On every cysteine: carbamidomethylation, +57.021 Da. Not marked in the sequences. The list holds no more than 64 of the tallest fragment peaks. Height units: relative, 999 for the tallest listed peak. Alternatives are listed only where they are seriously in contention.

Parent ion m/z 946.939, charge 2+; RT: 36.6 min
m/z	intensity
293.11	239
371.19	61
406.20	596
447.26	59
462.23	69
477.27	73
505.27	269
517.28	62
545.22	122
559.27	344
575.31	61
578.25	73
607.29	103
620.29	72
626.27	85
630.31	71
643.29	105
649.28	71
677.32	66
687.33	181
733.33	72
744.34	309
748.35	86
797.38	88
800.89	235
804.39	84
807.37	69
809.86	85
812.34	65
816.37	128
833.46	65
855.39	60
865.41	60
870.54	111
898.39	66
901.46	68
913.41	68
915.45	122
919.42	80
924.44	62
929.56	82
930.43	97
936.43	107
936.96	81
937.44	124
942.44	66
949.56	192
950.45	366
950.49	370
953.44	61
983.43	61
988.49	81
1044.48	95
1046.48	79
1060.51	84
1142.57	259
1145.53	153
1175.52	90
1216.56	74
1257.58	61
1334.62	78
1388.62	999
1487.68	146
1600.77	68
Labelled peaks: 462.23 (y(4)), 559.27 (y(5) +P), 630.31 (y(6) +A), 687.33 (y(7) +G), 816.37 (y(8) +E), 915.45 (y(9) +V), 1044.48 (y(10) +E), 1145.53 (y(11) +T), 1216.56 (y(12) +A), 1388.62 (y(14) +N(deam)G), 1487.68 (y(15) +V), 744.34 (y(15)^2), 1600.77 (y(16) +I), 800.89 (y(16)^2), 865.41 (y(17)^2 +E), 293.11 (b(2) +YE), 406.20 (b(3) +I), 505.27 (b(4) +V), 620.29 (b(5) +N(deam)), 677.32 (b(6) +G), 748.35 (b(7) +A), 1334.62 (b(13)), 477.27 (a(4))
Rank 1: YEIVN(deam)GATEVEGAPEDAK
Estimated probability: 99%
Modified residues: deamidation on N5 | Calculated monoisotopic mass: 1891.8687 Da | Share of listed intensity explained: 52% | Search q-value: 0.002 | Observed mass: 1891.863 Da | Residues the ladder does not order: E15-K18

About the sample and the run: This sample is of Arabidopsis thaliana origin. Proteolysis: trypsin. The instrument in this experiment was maXis.